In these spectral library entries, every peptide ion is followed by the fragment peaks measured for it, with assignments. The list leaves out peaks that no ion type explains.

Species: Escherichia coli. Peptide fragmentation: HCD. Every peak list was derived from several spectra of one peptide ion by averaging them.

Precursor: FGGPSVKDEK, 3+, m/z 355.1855
102.056  16 Imm-E
115.051  15 int GG
120.081  1000 Imm-F
127.087  29 int GP-CO
129.103  233 y1-H2O
130.087  75 y1-NH3
147.113  98 y1
155.082  22 int GP
157.098  29 int PS-CO
167.082  15 int PS-H2O
177.103  48 a2
185.092  24 int PS
205.098  26 b2
244.130  13 int KD
258.145  150 y2-H2O
276.156  103 y2
391.183  44 y3
392.714  21 y7-H2O++
401.719  87 y7++
430.230  45 y8++
458.741  42 y9++
501.267  13 y4-H2O
519.278  46 y4
527.284  28 int PSVKD
618.346  38 y5
687.368  16 y6-H2O
705.378  89 y6
802.432  18 y7
ID confidence: secure

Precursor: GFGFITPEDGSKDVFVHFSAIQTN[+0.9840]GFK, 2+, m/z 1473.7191
262.120  277 b3
351.205  665 y3
381.194  408 a4
409.190  349 b4
466.232  594 y4
567.281  432 y5
595.328  251 a6
605.317  214 b6-H2O
623.323  392 b6
678.316  241 y6-NH3
695.340  385 y6
808.425  221 y7
964.447  226 b9
966.493  425 y9
1113.565  402 y10
1154.067  217 y21-NH3++
1250.625  652 y11
1298.636  257 b24++
1299.129  763 b24++ isotope
1349.695  193 y12
1450.700  182 b14
1465.221  1000 parent-NH3++
1496.770  222 y13
1497.765  255 y13 isotope
1595.833  228 y14
1596.836  265 y14 isotope
1696.833  210 b16
1697.836  273 b16 isotope
1833.909  182 b17
1834.893  265 b17 isotope
1983.007  471 y18
1984.010  668 y18 isotope
2307.120  211 y21-NH3
2324.138  380 y21
2325.131  799 y21 isotope
ID confidence: probable
Other possibilities: GFGFTIPEDGSKDVFVHFSAIQTN[+0.9840]GFK [outside chance]